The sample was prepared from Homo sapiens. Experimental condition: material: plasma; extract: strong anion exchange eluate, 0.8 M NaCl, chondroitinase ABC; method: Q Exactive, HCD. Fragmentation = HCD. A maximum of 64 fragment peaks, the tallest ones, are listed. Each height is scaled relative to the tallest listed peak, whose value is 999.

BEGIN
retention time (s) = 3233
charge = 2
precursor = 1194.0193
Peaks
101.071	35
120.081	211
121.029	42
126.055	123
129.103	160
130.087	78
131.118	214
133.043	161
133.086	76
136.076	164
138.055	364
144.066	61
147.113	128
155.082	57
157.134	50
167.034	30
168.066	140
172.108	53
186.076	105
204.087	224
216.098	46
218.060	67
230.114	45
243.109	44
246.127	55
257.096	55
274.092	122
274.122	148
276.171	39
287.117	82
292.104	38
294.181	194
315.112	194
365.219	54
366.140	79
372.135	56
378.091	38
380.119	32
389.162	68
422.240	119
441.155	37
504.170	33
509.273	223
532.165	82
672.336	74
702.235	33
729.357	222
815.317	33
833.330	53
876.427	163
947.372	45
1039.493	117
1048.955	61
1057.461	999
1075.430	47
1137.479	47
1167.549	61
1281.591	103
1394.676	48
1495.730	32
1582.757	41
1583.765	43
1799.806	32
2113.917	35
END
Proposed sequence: LC[Carbamidomethyl]PGC[Carbamidomethyl]GC[Carbamidomethyl]STLNQYFGYSGAFK (0.99)
Modifications: carbamidomethylation on C2, carbamidomethylation on C5 and carbamidomethylation on C7 | Elemental formula: C104H151N27O32S3 | Matched intensity: 66% | Bond coverage: 17 of 20 | Protein: Serotransferrin (TF, P02787) | Observed mass: 2386.024 Da | Residues whose order the peaks leave open: P3-C5, G6-C7
What each peak is: 101.071 = imm. Q; 120.081 = imm. F; 129.103 = y1-H2O; 130.087 = y1-NH3; 133.043 = imm. C(cam); 136.076 = imm. Y; 147.113 = y1; 155.082 = int. PG; 216.098 = int. SGA; 218.060 = int. GC[Carbamidomethyl]; 243.109 = int. NQ; 246.127 = a2; 274.122 = b2; 276.171 = y2-H2O; 294.181 = y2; 315.112 = int. C[Carbamidomethyl]PG; 365.219 = y3; 372.135 = int. PGC[Carbamidomethyl]G; 378.091 = int. C[Carbamidomethyl]GC[Carbamidomethyl]; 422.240 = y4; 509.273 = y5; 532.165 = int. PGC[Carbamidomethyl]GC[Carbamidomethyl]; 672.336 = y6; 729.357 = y7; 876.427 = y8; 1039.493 = y9; 1048.955 = y19-NH3(2+); 1057.461 = y19(2+); 1137.479 = y20(2+); 1167.549 = y10; 1281.591 = y11; 1394.676 = y12; 1495.730 = y13; 1582.757 = y14; 1583.765 = y14 iso1; 1799.806 = y16; 2113.917 = y19